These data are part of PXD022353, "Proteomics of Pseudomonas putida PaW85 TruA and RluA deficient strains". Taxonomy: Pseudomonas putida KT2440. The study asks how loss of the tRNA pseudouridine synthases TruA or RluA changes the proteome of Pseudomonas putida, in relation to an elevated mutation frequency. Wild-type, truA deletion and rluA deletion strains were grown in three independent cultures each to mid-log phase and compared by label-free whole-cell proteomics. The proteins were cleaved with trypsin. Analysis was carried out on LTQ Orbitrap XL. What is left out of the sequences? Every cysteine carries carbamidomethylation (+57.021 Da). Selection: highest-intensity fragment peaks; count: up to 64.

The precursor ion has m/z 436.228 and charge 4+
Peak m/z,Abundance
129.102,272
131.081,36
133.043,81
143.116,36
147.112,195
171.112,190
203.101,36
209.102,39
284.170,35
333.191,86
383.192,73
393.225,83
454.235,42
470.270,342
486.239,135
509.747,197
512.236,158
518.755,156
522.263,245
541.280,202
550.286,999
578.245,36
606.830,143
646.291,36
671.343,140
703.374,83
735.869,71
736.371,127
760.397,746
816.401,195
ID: LGTEEICTRLDGLHK
How sure: high, 99%
Mods: only the fixed ones
Calculated monoisotopic mass: 1740.8829 Da
Backbone bonds with an ion: 8 of 14
Source protein: TIGR04255 family protein (PP_0018, Q88RW1)
Protein's organism: Pseudomonas putida
Neutral mass: 1740.883 Da
Order not fixed by the main ion series: L1-G2, T8-L13
Fragment annotation:
550.286: y9^2
470.270: y8^2
129.102: y1-H2O
541.280: y9-H2O^2
147.112: y1
171.112: b2
512.236: b5-H2O
606.830: y10^2
671.343: y11^2
133.043: imm. C(cam)
383.192: b4-H2O
735.869: y12^2
143.116: a2
284.170: y2